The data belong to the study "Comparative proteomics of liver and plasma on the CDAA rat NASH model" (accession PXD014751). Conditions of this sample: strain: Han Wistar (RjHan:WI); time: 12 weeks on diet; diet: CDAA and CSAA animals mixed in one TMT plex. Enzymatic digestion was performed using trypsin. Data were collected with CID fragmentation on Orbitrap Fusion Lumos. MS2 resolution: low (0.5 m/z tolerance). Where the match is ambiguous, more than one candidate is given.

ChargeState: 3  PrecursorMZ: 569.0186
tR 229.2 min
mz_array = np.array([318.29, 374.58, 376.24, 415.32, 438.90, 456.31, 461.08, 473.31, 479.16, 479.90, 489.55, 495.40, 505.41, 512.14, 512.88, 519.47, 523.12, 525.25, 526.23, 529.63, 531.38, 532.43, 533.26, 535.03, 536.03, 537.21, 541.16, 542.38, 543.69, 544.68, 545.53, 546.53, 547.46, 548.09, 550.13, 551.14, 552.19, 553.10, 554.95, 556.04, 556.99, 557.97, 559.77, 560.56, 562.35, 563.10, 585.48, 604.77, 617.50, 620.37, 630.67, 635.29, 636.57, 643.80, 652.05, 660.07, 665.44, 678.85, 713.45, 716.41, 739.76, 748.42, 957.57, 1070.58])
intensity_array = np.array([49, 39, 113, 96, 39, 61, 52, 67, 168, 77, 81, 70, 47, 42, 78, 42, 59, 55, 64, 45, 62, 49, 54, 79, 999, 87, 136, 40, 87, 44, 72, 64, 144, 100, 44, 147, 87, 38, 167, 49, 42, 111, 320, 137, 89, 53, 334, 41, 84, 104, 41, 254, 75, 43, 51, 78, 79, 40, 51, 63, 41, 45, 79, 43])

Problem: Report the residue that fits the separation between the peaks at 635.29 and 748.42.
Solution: Subtraction gives 113.13, which matches the residue mass of leucine or isoleucine (L/I) (113.08).

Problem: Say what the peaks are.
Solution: 376.24 [y_1 +K[TMT6plex]]; 635.29 [y_3 +VC[Carbamidomethyl]]; 748.42 [y_4 +I]; 438.90 [y_5 2+ +Q]; 495.40 [y_6 2+ +L]; 716.41 [b_4]; 415.32 [b_5 2+ +L]; 957.57 [b_6 +Q]; 479.16 [b_6 2+]; 1070.58 [b_7 +I]; 585.48 [b_8 2+ +V]; 536.03 [b_7 2+ or y_2]

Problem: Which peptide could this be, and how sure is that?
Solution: [TMT6plex]-LYPLLQIVC[Carbamidomethyl]K[TMT6plex] [very high, 99%]

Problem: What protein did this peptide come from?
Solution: Importin 4 (Predicted), isoform CRA_b (Ipo4, A6KH24), residues 392 to 401; it is shared, with other genes numbering 1.

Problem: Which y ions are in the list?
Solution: y1, y3, y4, y5 and y6.

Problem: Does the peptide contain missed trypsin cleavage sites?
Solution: No.